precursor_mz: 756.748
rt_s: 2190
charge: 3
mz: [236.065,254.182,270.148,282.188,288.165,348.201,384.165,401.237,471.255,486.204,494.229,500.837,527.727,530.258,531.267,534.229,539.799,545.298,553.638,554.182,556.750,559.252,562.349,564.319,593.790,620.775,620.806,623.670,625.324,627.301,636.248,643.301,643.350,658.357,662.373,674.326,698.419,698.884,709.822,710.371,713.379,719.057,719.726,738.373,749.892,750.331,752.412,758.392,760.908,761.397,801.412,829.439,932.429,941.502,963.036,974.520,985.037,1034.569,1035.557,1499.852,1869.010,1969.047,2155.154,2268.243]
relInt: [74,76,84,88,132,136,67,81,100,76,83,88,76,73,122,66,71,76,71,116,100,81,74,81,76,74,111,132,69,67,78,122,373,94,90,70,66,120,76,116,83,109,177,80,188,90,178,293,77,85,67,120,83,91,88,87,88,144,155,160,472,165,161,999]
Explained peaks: 698.419 y6; 941.502 y8 +NE; 471.255 y8++; 760.908 y13++; 829.439 y14++ +H; 1969.047 y17 +TPL; 985.037 y17++; 1034.569 y18++ +V; 2155.154 y19 +S; 719.057 y19+++; 401.237 b4; 531.267 y9-NH3++; 2268.243 precursor
First choice: ISVTPLHIDLTHNETVHTLK (fairly confident, 90%)
Matched intensity: 29% | Backbone bonds with an ion: 8 of 19 | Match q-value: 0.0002 | From protein: 5'-nucleotidase SurE (surE, B8GX52) | Position in protein: 231-250 | Precursor neutral mass: 2267.222 Da | Residues whose order the peaks leave open: P5-L6, I8-H12, N13-E14, T15-K20

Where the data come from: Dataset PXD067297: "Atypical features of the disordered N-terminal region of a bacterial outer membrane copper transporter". The sample analysed here came from Caulobacter vibrioides NA1000. Conditions of this sample: strain: NA1000; medium: PYE. Enzymatic digestion was performed using trypsin. MS/MS acquired on timsTOF Pro.